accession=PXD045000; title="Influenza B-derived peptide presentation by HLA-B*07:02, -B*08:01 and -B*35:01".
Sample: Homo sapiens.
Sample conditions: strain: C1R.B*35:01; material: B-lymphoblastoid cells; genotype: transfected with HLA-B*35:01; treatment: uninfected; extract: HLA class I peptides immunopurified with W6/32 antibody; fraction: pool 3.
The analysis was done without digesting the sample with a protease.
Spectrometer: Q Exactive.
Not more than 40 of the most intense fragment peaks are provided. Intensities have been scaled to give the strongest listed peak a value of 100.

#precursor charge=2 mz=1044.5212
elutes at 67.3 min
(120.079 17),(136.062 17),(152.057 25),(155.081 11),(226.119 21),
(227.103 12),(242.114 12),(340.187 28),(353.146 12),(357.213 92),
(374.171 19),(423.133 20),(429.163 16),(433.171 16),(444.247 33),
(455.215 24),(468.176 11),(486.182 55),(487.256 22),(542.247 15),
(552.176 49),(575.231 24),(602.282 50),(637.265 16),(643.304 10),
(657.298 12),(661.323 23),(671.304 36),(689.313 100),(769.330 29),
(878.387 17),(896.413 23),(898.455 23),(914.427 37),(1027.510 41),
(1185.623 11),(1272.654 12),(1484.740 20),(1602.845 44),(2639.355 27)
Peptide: GPSEDPSVNFLKNVGESVAAA (prob. 0.90)
Mass error: +5.1 ppm
Explained intensity: 19%
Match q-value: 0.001
Protein match: Sequestosome-1 (SQSTM1, Q13501)
Taxon: Homo sapiens
Identified fragments:
* 1602.845 = y16
* 155.081 = b2
* 242.114 = b3
* 486.182 = b5
* 769.330 = b8
* 1484.740 = b14
* 353.146 = b4-H2O
* 468.176 = b5-H2O
* 120.079 = immonium F